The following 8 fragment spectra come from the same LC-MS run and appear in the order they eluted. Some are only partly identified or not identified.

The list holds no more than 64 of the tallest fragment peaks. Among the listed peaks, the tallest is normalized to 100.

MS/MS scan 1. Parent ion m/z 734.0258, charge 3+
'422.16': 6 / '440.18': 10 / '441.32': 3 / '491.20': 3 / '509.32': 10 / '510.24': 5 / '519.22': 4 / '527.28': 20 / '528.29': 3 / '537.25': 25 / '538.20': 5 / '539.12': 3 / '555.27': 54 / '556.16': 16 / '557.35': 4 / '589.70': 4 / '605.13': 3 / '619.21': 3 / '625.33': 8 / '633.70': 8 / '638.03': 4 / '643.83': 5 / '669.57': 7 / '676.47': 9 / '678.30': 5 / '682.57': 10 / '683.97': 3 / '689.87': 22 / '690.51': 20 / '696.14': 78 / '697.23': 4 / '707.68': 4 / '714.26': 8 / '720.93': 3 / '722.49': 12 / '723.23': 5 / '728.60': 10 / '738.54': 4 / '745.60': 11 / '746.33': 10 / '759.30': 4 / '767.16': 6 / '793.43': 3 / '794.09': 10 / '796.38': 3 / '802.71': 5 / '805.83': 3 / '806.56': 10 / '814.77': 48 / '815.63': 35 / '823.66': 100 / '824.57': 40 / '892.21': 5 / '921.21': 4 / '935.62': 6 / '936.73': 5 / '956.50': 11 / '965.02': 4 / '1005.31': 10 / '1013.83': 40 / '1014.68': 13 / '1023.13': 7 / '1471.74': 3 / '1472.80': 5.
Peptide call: DGTSGHP(+15.99)GPIGPP(+15.99)GPRGNRGER (uncertain)
Fragment annotation: 605.13 -> y11(2+) | 633.70 -> y12(2+) | 689.87 -> y13(2+) | 738.54 -> y14(2+) | 767.16 -> y15(2+) | 823.66 -> y16(2+) | 892.21 -> y17(2+) | 696.14 -> y21(3+) | 555.27 -> b6 | 935.62 -> b10 | 1013.83 -> b21(2+) | 537.25 -> b6-H2O | 527.28 -> a6 | 538.20 -> b6-H2O+i | 556.16 -> b6+i

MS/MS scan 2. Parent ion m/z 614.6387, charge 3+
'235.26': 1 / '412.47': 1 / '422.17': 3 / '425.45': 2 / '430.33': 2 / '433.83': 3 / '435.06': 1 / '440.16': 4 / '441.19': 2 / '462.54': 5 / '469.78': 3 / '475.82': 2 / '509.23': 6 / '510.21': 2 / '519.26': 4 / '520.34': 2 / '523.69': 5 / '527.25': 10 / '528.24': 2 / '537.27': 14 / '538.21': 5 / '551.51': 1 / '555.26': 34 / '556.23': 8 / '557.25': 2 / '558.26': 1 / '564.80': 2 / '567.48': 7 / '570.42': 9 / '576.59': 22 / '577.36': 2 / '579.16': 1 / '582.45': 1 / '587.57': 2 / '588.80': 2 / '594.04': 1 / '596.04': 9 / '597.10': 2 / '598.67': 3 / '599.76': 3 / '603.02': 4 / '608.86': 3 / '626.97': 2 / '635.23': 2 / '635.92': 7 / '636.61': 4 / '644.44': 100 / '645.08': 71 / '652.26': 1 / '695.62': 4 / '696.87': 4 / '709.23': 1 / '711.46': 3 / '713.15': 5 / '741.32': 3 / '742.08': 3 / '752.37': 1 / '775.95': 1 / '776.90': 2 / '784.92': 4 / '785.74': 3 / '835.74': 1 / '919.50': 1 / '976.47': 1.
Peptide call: unknown

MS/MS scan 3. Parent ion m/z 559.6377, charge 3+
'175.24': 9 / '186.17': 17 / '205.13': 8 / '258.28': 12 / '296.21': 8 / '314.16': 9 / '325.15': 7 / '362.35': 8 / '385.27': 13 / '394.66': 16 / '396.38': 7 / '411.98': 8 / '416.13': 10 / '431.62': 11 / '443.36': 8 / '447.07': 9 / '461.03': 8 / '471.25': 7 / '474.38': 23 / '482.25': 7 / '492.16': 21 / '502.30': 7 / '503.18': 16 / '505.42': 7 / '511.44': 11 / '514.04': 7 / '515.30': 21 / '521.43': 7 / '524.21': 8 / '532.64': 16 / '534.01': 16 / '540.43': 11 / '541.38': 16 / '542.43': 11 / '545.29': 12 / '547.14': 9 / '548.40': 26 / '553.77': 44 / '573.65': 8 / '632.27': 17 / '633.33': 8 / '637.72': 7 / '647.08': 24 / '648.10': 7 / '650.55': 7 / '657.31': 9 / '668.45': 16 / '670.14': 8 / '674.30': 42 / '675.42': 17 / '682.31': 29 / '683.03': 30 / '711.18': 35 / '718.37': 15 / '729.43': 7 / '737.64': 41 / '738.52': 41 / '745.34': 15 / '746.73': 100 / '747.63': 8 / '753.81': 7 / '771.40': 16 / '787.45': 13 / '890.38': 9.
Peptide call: GKQAFTQ(+0.98)QIEELKR (uncertain) / GKQAFTQQ(+0.98)IEELKR (uncertain)
The site of the modification is ambiguous.
Fragment annotation (best match): 175.24 -> y1 | 545.29 -> y4 | 674.30 -> y5 | 787.45 -> y6 | 573.65 -> y9(2+) | 647.08 -> y10(2+) | 682.31 -> y11(2+) | 746.73 -> y12(2+) | 186.17 -> b2 | 314.16 -> b3 | 385.27 -> b4 | 890.38 -> b8 | 502.30 -> b9(2+) | 657.31 -> y5-NH3 | 737.64 -> y12-H2O(2+) | 296.21 -> b3-H2O | 515.30 -> b5-NH3 | 553.77 -> prec-H2O(3+) | 675.42 -> y5+i

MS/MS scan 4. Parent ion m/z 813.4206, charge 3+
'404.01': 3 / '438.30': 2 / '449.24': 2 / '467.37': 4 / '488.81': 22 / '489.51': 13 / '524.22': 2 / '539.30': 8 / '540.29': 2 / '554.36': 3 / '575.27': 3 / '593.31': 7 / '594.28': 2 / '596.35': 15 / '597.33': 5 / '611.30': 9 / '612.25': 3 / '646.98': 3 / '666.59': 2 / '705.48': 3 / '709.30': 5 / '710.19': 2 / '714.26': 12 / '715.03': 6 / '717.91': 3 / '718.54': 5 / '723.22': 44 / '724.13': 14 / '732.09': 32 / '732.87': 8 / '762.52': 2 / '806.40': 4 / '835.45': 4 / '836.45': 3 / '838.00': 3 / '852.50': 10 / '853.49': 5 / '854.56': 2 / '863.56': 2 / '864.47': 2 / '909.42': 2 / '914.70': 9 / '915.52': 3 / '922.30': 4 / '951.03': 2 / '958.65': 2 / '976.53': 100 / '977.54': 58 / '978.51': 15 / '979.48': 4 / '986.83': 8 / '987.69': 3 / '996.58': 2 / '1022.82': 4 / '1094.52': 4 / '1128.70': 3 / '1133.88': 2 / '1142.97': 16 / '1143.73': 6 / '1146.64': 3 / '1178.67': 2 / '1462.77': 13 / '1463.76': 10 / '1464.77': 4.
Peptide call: GPPGSAGSPGKDGLNGLP(+15.99)GPIGPP(+15.99)GPR (favoured)
Fragment annotation: 539.30 -> y5 | 596.35 -> y6 | 709.30 -> y7 | 806.40 -> y8 | 863.56 -> y9 | 976.53 -> y10 | 488.81 -> y10(2+) | 1146.64 -> y12 | 914.70 -> y19(2+) | 1142.97 -> y25(2+) | 467.37 -> b6 | 524.22 -> b7 | 611.30 -> b8 | 1178.67 -> b14 | 646.98 -> b15(2+) | 1462.77 -> b17 | 732.09 -> b17(2+) | 1128.70 -> y12-H2O | 449.24 -> b6-H2O | 593.31 -> b8-H2O | 540.29 -> y5+i | 594.28 -> b8-H2O+i | 597.33 -> y6+i | 612.25 -> b8+i | 710.19 -> y7+i | 977.54 -> y10+i | 1463.76 -> b17+i

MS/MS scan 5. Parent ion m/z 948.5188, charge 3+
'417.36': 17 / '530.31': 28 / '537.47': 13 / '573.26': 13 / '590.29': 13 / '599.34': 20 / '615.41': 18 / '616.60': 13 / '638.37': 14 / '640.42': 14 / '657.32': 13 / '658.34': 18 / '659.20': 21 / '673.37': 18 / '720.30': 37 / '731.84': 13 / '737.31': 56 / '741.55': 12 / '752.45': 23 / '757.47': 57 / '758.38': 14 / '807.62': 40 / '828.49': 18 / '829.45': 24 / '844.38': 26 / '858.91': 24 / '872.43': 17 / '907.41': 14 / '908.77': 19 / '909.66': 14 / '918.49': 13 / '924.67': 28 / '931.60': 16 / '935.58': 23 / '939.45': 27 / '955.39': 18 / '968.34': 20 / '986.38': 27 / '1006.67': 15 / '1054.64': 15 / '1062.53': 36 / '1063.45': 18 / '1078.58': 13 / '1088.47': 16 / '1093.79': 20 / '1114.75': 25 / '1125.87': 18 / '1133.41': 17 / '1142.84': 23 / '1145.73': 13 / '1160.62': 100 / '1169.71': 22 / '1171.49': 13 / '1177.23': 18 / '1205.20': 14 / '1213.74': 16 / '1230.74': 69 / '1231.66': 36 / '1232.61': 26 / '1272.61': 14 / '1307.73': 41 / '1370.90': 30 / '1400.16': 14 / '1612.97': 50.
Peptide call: LTVTSLQETGLKVNQPASFAVQLNGAR as its M+1 isotope (probable)
Mods: none
Theoretical neutral mass: 2841.5349 Da
Fragment annotation: 417.36 -> y4 | 530.31 -> y5 | 658.34 -> y6 | 757.47 -> y7 | 828.49 -> y8 | 1062.53 -> y10 | 1230.74 -> y12 | 737.31 -> y14(2+) | 935.58 -> y18(2+) | 986.38 -> y19(2+) | 1114.75 -> y21(2+) | 1171.49 -> y22(2+) | 615.41 -> b6 | 872.43 -> b8 | 1370.90 -> b13 | 1612.97 -> b15 | 640.42 -> y6-H2O | 1213.74 -> b23(2+) or y12-NH3 | 758.38 -> y7+i | 1063.45 -> y10+i | 1231.66 -> y12+i

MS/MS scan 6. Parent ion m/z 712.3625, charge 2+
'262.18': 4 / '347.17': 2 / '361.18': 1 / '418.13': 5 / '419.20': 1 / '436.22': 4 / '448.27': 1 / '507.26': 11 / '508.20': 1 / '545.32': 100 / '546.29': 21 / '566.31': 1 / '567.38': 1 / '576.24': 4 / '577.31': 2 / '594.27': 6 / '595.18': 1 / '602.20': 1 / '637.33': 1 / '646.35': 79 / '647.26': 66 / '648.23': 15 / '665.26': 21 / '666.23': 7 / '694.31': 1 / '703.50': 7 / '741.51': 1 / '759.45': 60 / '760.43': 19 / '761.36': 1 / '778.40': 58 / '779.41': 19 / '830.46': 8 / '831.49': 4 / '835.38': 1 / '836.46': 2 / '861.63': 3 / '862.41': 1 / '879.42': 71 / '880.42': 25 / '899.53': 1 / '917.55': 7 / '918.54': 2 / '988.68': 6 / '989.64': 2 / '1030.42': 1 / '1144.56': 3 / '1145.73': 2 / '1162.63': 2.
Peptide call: (+43.01)-SFSAASAITPSVSR (favoured)
Fragment annotation: 262.18 -> y2 | 448.27 -> y4 | 545.32 -> y5 | 646.35 -> y6 | 759.45 -> y7 | 830.46 -> y8 | 917.55 -> y9 | 988.68 -> y10 | 436.22 -> b4 | 507.26 -> b5 | 594.27 -> b6 | 665.26 -> b7 | 778.40 -> b8 | 879.42 -> b9 | 1162.63 -> b12 | 347.17 -> b3-H2O | 418.13 -> b4-H2O | 576.24 -> b6-H2O | 1144.56 -> b12-H2O | 703.50 -> prec-H2O(2+) | 419.20 -> b4-H2O+i | 508.20 -> b5+i | 546.29 -> y5+i | 577.31 -> b6-H2O+i | 595.18 -> b6+i | 666.23 -> b7+i | 760.43 -> y7+i | 779.41 -> b8+i | 831.49 -> y8+i | 880.42 -> b9+i | 918.54 -> y9+i | 989.64 -> y10+i | 1145.73 -> b12-H2O+i

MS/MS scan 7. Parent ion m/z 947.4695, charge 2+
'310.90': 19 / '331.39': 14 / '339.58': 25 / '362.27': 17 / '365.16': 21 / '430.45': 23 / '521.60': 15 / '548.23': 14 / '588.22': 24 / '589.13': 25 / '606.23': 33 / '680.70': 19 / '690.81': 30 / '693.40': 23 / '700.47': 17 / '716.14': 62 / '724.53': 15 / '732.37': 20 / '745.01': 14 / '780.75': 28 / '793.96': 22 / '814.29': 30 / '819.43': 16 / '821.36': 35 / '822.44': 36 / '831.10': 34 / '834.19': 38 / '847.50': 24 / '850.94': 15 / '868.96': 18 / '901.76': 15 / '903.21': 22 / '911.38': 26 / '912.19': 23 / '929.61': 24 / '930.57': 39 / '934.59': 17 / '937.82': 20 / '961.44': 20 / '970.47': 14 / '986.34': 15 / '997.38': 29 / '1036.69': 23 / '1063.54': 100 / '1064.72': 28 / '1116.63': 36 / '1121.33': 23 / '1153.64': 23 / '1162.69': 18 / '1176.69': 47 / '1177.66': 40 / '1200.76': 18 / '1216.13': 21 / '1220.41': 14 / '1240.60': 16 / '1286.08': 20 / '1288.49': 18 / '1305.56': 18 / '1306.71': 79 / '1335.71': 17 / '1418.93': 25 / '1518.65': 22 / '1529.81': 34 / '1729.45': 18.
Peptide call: TMQ(+0.98)NLEIELQSQLSMK (favoured) / TMQN(+0.98)LEIELQSQLSMK (outside chance)
The site of the modification is ambiguous.
Fragment annotation (best match): 365.16 -> y3 | 606.23 -> y5 | 693.40 -> y6 | 821.36 -> y7 | 934.59 -> y8 | 1063.54 -> y9 | 1176.69 -> y10 | 1305.56 -> y11 | 1418.93 -> y12 | 362.27 -> b3 | 1288.49 -> b11 | 1529.81 -> b13 | 588.22 -> y5-H2O | 700.47 -> b6-H2O | 814.29 -> b7-NH3 | 831.10 -> b7 or y14(2+) | 1064.72 -> y9+i | 1177.66 -> y10+i

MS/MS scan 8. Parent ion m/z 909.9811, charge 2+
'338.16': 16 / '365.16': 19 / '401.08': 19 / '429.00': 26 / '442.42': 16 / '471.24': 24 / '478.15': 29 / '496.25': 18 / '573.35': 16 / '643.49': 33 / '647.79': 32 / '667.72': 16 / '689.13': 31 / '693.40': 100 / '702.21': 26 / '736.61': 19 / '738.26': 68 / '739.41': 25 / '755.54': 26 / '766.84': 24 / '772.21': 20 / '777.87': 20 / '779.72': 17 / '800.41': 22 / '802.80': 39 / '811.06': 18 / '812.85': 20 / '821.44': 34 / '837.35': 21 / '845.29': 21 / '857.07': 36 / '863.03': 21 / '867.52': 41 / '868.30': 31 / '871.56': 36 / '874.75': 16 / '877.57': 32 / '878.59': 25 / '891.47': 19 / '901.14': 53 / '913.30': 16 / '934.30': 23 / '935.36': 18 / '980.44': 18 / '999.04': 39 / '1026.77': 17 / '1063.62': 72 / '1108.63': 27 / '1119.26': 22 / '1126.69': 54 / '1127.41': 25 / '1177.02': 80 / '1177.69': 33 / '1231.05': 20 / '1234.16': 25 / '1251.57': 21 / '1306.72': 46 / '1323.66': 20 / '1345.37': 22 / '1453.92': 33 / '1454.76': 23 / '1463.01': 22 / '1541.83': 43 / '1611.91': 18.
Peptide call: TLQ(+0.98)GLEIELQSQLSMK (uncertain) / TIQ(+0.98)GLEIELQSQLSMK (outside chance)
These differ only by I and L, which have the same mass.
Fragment annotation (best match): 365.16 -> y3 | 478.15 -> y4 | 693.40 -> y6 | 821.44 -> y7 | 1063.62 -> y9 | 1177.02 -> y10 | 802.80 -> y14(2+) | 401.08 -> b4 | 643.49 -> b6 | 1126.69 -> b10 | 1541.83 -> b14 | 496.25 -> b5-H2O | 867.52 -> b8-H2O | 1108.63 -> b10-H2O | 1323.66 -> b12-H2O | 901.14 -> prec-H2O(2+)

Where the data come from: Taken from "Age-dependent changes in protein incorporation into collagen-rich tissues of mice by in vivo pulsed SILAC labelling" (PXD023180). Species sampled: Mus musculus. Male mice were fed a heavy-lysine SILAC diet for 3-week pulses at different ages (weaning to 7 weeks, with or without a 3-week light chase; 12–15 weeks; 42–45 weeks). The study measured new protein incorporation into cartilage, bone, skin and plasma to follow proteome turnover during skeletal growth and ageing. Experimental condition: treatment: pulsed SILAC heavy lysine diet. Digest: trypsin. Fragment ions were generated by CID. Fragment tolerance: 0.5 m/z.